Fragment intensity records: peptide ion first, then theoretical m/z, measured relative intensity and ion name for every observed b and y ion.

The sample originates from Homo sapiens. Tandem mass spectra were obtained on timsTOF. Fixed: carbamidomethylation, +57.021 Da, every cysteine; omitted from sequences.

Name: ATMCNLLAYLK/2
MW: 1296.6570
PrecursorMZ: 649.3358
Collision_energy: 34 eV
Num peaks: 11
260.197 50 y2
423.260 74 y3
494.297 100 y4
578.206 83 b5
607.381 95 y5
720.465 25 y6
804.374 60 b7
834.508 51 y7
994.539 50 y8
1125.579 50 y9
1226.627 77 y10

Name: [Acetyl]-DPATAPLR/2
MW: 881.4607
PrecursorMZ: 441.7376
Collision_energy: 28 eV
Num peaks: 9
288.203 94 y2
326.135 83 b3
385.256 99 y3
456.293 94 y4
498.219 59 b5
557.341 65 y5
595.272 98 b6
628.378 100 y6
708.356 63 b7

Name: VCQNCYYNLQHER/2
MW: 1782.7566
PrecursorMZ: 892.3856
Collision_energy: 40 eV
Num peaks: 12
304.162 32 y2
441.220 28 y3
569.279 24 y4
662.238 22 b5
682.363 100 y5
796.406 39 y6
825.302 23 b6
959.469 43 y7
1122.533 36 y8
1215.492 19 b9
1282.563 32 y9
1396.606 20 y10

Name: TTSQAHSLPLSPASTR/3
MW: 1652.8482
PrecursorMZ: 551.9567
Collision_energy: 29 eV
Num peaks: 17
266.148 33 y5++
276.167 17 y2
363.199 41 y3
413.706 67 b8++
414.732 92 y8++
462.233 63 b9++
518.775 23 b10++
531.289 84 y5
583.320 34 y11++
618.321 56 y6
626.289 20 b6
713.321 20 b7
726.384 28 y14++
731.405 42 y7
776.908 100 y15++
828.457 31 y8
1036.542 15 b10

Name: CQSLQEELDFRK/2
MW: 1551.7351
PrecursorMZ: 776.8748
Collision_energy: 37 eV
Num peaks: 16
289.096 39 b2
376.129 56 b3
450.282 57 y3
489.213 44 b4
565.309 100 y4
617.271 34 b5
678.393 64 y5
746.314 77 b6
807.436 53 y6
875.356 53 b7
936.479 22 y7
988.440 62 b8
1064.537 19 y8
1103.467 56 b9
1177.621 20 y9
1264.653 49 y10

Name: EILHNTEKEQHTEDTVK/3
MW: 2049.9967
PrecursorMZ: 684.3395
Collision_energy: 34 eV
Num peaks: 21
347.229 53 y3
415.206 94 y7++
479.235 100 y8++
591.298 55 y5
607.320 25 b5
607.804 86 y10++
611.807 83 b10++
672.326 84 y11++
680.336 61 b11++
692.346 47 y6
722.849 99 y12++
779.871 65 y13++
795.381 39 b13++
829.405 60 y7
837.410 48 b7
848.400 25 y14++
852.895 82 b14++
904.942 26 y15++
952.953 96 b16++
957.464 67 y8
1094.548 54 b9

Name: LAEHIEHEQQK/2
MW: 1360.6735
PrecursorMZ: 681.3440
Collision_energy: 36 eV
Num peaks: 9
451.230 100 b4
564.314 53 b5
669.331 73 y5
693.357 61 b6
798.374 83 y6
830.416 77 b7
911.458 30 y7
1048.517 61 y8
1087.517 80 b9

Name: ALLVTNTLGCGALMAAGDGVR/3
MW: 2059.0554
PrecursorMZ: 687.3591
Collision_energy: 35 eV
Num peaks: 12
274.187 100 y2
446.236 68 y4
574.294 45 y6
612.372 64 b6
645.331 60 y7
724.853 71 y15++
776.372 77 y8
826.503 38 b8
889.456 54 y9
1100.577 95 b11
1347.651 54 y14
1557.813 49 b16

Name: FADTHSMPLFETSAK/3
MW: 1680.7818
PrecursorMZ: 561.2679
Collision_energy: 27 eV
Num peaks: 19
305.182 34 y3
395.663 100 b7++
406.230 36 y4
446.742 45 y8++
500.731 85 b9++
535.272 37 y5
572.246 31 b5
638.787 48 b11++
659.278 35 b6
682.341 97 y6
732.345 68 y13++
732.827 54 b13++
767.864 15 y14++
768.345 51 b14++
790.319 82 b7
795.425 18 y7
892.477 68 y8
1000.456 34 b9
1247.609 26 y11

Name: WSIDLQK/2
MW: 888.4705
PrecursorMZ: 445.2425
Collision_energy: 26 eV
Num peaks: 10
274.119 40 b2
275.171 15 y2
387.203 24 b3
388.255 31 y3
502.230 16 b4
503.282 24 y4
615.314 19 b5
616.366 12 y5
703.398 100 y6
743.372 9 b6

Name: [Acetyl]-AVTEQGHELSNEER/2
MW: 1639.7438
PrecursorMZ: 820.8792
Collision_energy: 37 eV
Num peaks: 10
304.162 57 y2
547.247 20 y4
571.272 54 b5
628.294 30 b6
634.279 51 y5
747.363 50 y6
765.353 100 b7
876.406 49 y7
894.395 31 b8
1070.486 26 y9

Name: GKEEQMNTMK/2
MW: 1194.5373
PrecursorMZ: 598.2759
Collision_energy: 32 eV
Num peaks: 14
278.153 46 y2
315.166 23 b3
379.201 37 y3
444.209 53 b4
493.244 47 y4
572.267 40 b5
624.284 100 y5
703.308 18 b6
752.343 34 y6
817.351 30 b7
881.386 42 y7
918.399 16 b8
1010.428 34 y8
1138.523 25 y9